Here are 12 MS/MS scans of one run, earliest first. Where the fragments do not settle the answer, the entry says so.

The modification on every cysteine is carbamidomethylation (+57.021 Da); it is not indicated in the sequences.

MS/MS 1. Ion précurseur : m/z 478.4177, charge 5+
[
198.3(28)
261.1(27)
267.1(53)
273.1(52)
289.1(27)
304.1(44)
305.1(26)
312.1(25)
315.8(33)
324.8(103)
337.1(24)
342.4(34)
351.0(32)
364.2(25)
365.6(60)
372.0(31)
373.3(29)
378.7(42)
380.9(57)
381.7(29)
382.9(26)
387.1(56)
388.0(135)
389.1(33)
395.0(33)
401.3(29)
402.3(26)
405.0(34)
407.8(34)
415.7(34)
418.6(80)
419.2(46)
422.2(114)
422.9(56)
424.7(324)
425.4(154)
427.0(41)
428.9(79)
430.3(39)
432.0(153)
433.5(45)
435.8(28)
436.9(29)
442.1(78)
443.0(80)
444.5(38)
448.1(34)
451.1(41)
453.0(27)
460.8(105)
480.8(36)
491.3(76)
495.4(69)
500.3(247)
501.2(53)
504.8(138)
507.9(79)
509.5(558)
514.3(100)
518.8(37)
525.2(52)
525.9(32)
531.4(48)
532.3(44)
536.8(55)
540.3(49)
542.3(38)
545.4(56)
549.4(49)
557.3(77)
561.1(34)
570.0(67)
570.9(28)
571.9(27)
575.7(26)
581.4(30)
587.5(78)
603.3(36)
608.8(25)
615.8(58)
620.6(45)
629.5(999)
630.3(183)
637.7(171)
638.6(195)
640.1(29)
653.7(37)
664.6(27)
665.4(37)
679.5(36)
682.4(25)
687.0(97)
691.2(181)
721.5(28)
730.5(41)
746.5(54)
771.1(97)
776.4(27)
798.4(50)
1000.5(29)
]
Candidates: no peptide assigned

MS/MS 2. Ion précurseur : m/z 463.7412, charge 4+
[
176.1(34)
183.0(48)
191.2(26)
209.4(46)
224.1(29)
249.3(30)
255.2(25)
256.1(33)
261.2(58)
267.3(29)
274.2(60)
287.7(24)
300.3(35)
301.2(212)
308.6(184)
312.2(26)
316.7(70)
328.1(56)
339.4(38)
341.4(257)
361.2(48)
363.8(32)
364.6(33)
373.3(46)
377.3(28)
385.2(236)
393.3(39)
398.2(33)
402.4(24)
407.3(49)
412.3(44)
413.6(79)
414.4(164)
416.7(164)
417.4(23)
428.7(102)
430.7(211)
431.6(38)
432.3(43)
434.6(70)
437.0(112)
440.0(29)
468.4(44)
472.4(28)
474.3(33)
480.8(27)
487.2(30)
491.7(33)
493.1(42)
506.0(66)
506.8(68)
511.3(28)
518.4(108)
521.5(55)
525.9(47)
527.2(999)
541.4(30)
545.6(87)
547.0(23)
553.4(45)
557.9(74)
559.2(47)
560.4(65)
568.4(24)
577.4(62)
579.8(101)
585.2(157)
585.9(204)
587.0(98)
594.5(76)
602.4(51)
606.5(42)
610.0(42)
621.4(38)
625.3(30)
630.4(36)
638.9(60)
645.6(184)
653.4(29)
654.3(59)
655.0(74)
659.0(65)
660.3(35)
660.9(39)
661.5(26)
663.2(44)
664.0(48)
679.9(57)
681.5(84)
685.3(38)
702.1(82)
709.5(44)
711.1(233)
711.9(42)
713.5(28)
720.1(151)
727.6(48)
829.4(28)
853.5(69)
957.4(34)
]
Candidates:
1. DGTPGEKGEKGDPGLIGPK (high, 98%)
Peaks accounted for: 274.2 = b3+; 301.2 = y3+; 341.4 = y7++; 414.4 = y4+; 527.2 = y5+ or y16+++; 579.8 = y18+++; 681.5 = y7+; 685.3 = b7+; 711.1 = b15-H2O++; 720.1 = b15++

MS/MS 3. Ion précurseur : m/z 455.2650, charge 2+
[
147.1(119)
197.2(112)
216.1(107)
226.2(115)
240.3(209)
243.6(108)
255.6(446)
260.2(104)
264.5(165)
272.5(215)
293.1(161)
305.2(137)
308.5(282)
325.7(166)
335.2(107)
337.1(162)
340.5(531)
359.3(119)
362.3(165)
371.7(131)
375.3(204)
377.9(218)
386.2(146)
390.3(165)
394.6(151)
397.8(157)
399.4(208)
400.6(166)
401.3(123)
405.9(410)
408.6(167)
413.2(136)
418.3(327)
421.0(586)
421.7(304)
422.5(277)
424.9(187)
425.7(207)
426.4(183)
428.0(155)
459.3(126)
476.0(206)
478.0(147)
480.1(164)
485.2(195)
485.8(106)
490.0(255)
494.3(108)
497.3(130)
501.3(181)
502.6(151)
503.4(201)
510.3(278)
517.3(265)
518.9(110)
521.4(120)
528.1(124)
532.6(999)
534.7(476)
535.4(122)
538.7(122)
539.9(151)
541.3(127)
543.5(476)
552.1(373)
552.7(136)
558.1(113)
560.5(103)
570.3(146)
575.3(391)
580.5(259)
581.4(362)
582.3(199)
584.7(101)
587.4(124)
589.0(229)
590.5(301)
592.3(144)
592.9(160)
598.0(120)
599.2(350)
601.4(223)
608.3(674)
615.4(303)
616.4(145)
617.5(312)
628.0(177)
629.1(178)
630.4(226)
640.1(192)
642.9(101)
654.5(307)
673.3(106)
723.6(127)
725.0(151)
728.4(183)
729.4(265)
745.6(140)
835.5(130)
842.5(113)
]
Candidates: unknown

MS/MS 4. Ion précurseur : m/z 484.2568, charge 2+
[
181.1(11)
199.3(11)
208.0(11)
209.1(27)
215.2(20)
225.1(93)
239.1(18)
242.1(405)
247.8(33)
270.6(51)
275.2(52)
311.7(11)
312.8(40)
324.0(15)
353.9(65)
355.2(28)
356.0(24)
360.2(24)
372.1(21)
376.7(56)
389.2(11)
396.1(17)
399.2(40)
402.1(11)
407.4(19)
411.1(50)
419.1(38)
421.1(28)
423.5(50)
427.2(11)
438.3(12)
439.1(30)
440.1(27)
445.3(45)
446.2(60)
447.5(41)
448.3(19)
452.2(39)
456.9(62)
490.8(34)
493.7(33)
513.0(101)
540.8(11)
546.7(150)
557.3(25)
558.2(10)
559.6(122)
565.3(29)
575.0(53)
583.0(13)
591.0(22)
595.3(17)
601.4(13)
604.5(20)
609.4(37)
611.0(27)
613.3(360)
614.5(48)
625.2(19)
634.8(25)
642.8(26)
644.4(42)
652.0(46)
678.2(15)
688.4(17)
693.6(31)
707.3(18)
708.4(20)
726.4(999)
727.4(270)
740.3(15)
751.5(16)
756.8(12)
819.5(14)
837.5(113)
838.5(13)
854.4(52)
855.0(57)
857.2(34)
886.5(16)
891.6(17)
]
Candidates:
1. IQLSDYTK (medium, 70%)
2. none of these (very low, 30%)
Peaks accounted for: 225.1 = b2-NH3+; 242.1 = b2+; 355.2 = b3+; 411.1 = y3+; 557.3 = b5+; 558.2 = b5+ isotope; 613.3 = y5+; 708.4 = y6-H2O+; 726.4 = y6+; 727.4 = y6+ isotope; 837.5 = y7-NH3+; 838.5 = y7-NH3+ isotope; 854.4 = y7+

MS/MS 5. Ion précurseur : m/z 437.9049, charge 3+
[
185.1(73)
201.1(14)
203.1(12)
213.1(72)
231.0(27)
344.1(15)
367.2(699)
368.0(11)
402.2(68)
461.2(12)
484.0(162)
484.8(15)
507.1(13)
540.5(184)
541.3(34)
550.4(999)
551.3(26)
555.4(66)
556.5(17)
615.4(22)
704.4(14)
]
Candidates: not identified

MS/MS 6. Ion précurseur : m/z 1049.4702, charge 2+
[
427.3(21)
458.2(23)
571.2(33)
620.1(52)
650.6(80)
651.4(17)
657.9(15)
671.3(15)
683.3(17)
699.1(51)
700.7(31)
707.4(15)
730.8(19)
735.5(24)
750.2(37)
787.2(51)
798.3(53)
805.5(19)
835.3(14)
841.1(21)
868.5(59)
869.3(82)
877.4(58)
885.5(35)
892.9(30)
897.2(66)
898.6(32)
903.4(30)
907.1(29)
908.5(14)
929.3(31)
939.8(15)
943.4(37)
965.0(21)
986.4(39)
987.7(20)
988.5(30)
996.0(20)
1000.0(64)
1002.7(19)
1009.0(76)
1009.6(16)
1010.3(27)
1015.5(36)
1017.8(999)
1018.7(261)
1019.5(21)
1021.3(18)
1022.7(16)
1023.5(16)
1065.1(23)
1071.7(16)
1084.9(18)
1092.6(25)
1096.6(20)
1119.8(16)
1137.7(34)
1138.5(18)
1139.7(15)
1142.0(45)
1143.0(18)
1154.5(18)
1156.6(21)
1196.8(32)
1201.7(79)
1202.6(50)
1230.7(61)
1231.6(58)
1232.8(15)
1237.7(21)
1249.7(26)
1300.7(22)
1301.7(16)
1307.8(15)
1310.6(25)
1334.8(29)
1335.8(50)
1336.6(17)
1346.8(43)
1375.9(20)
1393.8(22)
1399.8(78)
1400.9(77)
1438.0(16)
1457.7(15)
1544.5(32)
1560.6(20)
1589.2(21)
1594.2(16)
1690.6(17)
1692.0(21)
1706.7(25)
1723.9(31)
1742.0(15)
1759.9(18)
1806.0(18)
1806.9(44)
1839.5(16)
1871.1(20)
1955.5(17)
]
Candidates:
1. RTM(+15.99)GYQDFADVVCYTQK (fairly high, 90%)
Peaks accounted for: 650.6 = b11++; 735.5 = b6-H2O+; 798.3 = y6+; 868.5 = b7+; 1015.5 = b8+; 1201.7 = b10+; 1202.6 = b10+ isotope; 1230.7 = y10+; 1231.6 = y10+ isotope; 1300.7 = b11+; 1301.7 = b11+ isotope; 1399.8 = b12+; 1400.9 = b12+ isotope; 1806.9 = b15-NH3+

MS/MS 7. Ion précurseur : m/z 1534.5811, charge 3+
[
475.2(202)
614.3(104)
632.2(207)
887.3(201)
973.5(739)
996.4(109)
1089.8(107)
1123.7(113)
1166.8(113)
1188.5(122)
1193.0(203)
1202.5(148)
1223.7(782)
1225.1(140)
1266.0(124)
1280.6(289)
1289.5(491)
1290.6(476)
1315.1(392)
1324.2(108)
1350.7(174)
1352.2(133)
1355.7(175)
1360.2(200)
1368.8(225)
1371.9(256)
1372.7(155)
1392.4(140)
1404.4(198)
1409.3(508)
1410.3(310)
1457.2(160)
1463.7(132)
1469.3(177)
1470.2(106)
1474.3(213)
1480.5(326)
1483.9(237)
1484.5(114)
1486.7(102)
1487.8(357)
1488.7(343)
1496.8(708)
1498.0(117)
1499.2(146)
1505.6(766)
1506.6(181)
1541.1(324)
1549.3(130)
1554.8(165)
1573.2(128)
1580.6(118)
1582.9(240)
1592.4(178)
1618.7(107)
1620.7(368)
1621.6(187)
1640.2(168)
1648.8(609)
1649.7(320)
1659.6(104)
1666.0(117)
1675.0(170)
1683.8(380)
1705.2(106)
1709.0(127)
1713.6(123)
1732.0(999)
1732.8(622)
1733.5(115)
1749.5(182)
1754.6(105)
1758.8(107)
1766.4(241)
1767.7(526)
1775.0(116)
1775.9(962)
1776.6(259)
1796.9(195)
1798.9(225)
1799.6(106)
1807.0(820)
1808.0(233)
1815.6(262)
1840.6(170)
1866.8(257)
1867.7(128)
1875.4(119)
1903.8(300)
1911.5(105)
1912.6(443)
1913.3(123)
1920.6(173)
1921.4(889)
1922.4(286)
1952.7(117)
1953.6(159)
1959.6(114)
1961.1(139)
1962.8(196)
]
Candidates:
1. QSGSECICMSPEEDCSHHSEDLCVFDTDSNDYFTSPACK (fairly high, 90%)
Peaks accounted for: 475.2 = y4+; 632.2 = b6-NH3+; 973.5 = y8+; 1202.5 = y10+; 1289.5 = y11+; 1290.6 = y11+ isotope; 1368.8 = b23++; 1404.4 = y12+; 1496.8 = y25++; 1505.6 = y13+; 1506.6 = y13+ isotope; 1549.3 = b26++; 1618.7 = y27++; 1620.7 = y14+; 1621.6 = y14+ isotope; 1732.0 = y29++; 1767.7 = y15+; 1775.0 = y30++; 1840.6 = b16-NH3+ or y31++; 1866.8 = y16+; 1867.7 = y16+ isotope; 1920.6 = y32++

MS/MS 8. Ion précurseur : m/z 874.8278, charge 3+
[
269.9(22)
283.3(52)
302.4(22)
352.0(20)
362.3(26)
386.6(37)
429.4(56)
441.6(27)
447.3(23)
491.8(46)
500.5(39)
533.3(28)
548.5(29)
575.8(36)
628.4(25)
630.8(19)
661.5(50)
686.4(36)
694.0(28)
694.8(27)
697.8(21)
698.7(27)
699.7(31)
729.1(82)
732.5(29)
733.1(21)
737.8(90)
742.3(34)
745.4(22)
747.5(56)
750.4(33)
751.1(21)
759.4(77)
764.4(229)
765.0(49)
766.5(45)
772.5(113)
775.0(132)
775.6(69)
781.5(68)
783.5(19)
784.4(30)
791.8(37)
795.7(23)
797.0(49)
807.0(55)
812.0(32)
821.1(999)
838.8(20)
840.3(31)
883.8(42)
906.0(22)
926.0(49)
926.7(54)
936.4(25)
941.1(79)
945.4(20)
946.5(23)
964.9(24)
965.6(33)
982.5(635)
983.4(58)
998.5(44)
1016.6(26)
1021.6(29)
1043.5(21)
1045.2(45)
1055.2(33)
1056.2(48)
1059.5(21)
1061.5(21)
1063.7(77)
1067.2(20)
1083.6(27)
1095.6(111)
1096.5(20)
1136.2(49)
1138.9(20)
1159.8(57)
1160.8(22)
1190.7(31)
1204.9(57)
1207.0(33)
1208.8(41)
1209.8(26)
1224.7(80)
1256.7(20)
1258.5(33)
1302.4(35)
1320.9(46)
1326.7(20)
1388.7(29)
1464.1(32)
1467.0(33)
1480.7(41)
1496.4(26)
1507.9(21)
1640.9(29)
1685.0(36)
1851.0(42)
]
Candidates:
1. SRAPAVPAPIQAPSAILPLPGQSVER (fairly high, 90%)
Peaks accounted for: 750.4 = b8+; 764.4 = b16++; 772.5 = y7+; 821.1 = b17++; 982.5 = y9+; 983.4 = y9+ isotope; 1095.6 = y10+; 1096.5 = y10+ isotope; 1159.8 = b12+; 1160.8 = b12+ isotope; 1208.8 = y11+; 1209.8 = y11+ isotope; 1224.7 = b25++; 1256.7 = b13+; 1640.9 = b17+; 1851.0 = b19+

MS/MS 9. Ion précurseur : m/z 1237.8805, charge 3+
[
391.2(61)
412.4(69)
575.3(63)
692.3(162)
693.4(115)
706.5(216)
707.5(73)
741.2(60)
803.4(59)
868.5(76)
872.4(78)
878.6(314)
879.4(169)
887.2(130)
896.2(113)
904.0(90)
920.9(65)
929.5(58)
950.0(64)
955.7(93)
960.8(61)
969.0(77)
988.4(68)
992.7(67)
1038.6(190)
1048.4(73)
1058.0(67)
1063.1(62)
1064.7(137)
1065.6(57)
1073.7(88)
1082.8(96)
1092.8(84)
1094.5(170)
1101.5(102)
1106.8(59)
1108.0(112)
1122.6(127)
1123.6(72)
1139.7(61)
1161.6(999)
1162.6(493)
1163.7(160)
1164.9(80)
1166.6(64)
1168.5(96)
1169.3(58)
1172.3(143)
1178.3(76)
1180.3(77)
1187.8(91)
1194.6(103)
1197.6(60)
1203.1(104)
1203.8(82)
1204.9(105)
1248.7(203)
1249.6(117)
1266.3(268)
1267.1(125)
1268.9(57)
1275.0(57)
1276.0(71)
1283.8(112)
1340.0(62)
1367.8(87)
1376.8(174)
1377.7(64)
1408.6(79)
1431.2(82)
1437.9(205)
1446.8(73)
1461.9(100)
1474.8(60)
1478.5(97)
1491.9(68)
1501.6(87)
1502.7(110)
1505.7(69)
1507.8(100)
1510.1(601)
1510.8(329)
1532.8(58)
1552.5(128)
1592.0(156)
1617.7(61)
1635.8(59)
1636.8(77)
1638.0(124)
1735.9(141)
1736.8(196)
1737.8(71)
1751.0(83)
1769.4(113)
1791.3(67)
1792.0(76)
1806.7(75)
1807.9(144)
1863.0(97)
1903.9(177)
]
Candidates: unknown

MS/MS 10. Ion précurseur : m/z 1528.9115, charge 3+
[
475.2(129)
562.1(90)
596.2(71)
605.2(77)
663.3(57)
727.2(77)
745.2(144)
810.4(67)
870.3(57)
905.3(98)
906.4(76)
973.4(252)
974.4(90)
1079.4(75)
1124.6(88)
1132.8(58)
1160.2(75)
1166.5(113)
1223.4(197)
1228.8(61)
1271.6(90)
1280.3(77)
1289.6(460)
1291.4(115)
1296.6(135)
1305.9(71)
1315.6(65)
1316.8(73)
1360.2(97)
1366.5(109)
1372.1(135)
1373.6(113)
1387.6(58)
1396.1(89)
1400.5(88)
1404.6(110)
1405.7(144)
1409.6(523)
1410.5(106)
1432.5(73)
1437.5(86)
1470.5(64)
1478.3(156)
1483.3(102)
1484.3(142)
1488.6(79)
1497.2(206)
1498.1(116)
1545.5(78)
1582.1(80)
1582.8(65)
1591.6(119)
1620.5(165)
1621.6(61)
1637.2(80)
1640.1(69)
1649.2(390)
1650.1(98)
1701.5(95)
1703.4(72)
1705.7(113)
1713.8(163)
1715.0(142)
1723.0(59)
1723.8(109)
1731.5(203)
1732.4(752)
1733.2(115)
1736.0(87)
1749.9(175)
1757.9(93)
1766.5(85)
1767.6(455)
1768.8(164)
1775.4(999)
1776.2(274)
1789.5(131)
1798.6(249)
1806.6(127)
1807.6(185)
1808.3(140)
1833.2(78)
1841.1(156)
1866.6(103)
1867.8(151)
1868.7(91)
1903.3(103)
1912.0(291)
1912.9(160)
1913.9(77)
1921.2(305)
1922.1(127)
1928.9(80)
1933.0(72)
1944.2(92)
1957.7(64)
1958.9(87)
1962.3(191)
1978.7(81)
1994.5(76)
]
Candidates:
1. (-17.03)-QSGSECICMSPEEDCSHHSEDLCVFDTDSNDYFTSPACK (fairly high, 90%)
Peaks accounted for: 475.2 = y4+; 562.1 = y5+; 663.3 = y6+; 727.2 = b7-H2O+; 745.2 = b7+; 810.4 = y7+; 905.3 = b8+; 973.4 = y8+; 974.4 = y8+ isotope; 1079.4 = y27+++; 1223.4 = b21++; 1280.3 = b22++; 1289.6 = y11+; 1360.2 = b23++; 1372.1 = y34+++; 1387.6 = y12-NH3+; 1400.5 = b24-H2O++; 1404.6 = y12+; 1409.6 = b24++; 1478.3 = b13+; 1483.3 = b25++; 1488.6 = y13-NH3+; 1582.1 = b27-H2O++; 1620.5 = y14+; 1621.6 = y14+ isotope; 1731.5 = y29++; 1767.6 = y15+; 1768.8 = y15+ isotope; 1775.4 = y30++; 1806.6 = b31++; 1841.1 = y31++; 1866.6 = y16+; 1921.2 = y32++

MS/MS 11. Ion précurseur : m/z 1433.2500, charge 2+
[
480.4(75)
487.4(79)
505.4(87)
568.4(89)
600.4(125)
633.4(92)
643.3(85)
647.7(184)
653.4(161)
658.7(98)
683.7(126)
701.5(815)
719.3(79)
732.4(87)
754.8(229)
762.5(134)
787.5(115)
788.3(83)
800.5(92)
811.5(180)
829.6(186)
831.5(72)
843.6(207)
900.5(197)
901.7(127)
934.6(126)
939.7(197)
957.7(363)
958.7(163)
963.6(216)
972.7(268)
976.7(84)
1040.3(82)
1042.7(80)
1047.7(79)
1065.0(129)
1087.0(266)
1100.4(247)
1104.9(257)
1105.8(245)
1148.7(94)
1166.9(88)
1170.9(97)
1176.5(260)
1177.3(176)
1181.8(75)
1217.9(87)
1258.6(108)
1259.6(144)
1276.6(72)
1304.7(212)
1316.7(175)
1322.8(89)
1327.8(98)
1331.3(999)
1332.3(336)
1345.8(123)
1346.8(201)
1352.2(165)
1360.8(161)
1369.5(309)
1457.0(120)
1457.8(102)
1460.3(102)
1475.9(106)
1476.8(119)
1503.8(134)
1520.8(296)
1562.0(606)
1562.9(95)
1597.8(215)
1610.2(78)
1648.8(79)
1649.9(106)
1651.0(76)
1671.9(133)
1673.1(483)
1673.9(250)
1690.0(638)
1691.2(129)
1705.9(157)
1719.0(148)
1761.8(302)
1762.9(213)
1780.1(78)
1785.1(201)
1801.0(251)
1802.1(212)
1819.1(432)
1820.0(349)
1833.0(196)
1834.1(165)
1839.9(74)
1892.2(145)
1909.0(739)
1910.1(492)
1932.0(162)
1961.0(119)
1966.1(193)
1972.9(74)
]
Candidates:
1. GFPIKEDFLEQSEQLFGAKPVSLTGK (high, 99%)
Peaks accounted for: 487.4 = y5-H2O+; 505.4 = y5+; 701.5 = y7+; 787.5 = b7+; 811.5 = y8-H2O+; 829.6 = y8+; 900.5 = y9+; 901.7 = y9+ isotope; 934.6 = b8+; 939.7 = y10-H2O+; 957.7 = y10+; 958.7 = y10+ isotope; 1040.3 = y19++; 1047.7 = b9+; 1104.9 = y11+; 1148.7 = a10+; 1176.5 = b10+; 1177.3 = b10+ isotope; 1217.9 = y12+; 1276.6 = a11+; 1304.7 = b11+; 1331.3 = y24++; 1345.8 = y13+; 1503.8 = b13-NH3+; 1520.8 = b13+; 1562.0 = y15+; 1562.9 = y15+ isotope; 1648.8 = b14+; 1690.0 = y16+; 1691.2 = y16+ isotope; 1761.8 = b15+; 1762.9 = b15+ isotope; 1801.0 = y17-H2O+; 1802.1 = y17-H2O+ isotope; 1819.1 = y17+; 1820.0 = y17+ isotope; 1909.0 = b16+; 1910.1 = b16+ isotope; 1932.0 = y18+; 1966.1 = b17+

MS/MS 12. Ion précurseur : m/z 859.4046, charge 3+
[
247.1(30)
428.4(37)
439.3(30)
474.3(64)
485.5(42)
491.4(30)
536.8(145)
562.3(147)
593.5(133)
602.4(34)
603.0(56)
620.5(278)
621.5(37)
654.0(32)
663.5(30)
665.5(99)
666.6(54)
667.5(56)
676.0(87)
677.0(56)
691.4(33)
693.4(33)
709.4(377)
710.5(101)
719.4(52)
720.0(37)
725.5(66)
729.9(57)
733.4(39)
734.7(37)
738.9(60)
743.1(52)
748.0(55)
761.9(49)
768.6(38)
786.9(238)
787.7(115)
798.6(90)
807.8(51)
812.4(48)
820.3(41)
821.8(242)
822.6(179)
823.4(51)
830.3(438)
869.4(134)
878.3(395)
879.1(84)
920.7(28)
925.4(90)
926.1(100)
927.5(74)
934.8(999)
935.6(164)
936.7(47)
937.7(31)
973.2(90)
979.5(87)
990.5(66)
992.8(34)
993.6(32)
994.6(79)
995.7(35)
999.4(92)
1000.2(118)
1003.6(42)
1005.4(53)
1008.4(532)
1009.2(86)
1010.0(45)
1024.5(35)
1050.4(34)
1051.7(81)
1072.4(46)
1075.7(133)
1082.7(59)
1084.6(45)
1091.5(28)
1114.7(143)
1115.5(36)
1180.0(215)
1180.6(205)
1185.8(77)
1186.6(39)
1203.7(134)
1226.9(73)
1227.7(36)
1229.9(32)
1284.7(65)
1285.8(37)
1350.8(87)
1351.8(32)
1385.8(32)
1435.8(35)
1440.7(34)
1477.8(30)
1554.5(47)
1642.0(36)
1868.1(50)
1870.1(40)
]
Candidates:
1. NSLLGM(+15.99)EGANSIFSGFLLFPDMEA (fairly high, 90%)
Peaks accounted for: 428.4 = b4+; 485.5 = b5+; 562.3 = y5+; 593.5 = b12-H2O++; 676.0 = b13++; 691.4 = y6-H2O+; 709.4 = y6+; 710.5 = y6+ isotope; 719.4 = b14++; 738.9 = b15-H2O++; 748.0 = b15++; 821.8 = b16++; 878.3 = b17++; 934.8 = b18++; 935.6 = y8+; 936.7 = y8+ isotope; 999.4 = b19-H2O++; 1003.6 = b10+; 1008.4 = b19++; 1082.7 = y9+; 1180.0 = b22++; 1203.7 = b12+; 1350.8 = b13+; 1351.8 = b13+ isotope; 1477.8 = b15-NH3+; 1642.0 = b16+; 1868.1 = b18+

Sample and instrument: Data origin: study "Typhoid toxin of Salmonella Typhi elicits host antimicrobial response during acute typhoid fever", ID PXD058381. Sample origin: Homo sapiens. Plasma immunodepleted of 14 abundant proteins (MARS-14), acetone precipitated, S-Trap trypsin digestion; nanoLC (125 min gradient, C18) on Orbitrap Elite, label-free quantification with MaxQuant. Sample conditions: material: blood plasma, immunodepleted of 14 abundant proteins. Peptides were produced with trypsin as the protease. The fragmentation method was CID, and the measurements were made on LTQ Orbitrap Elite. Fragment m/z values are accurate only to about 0.5.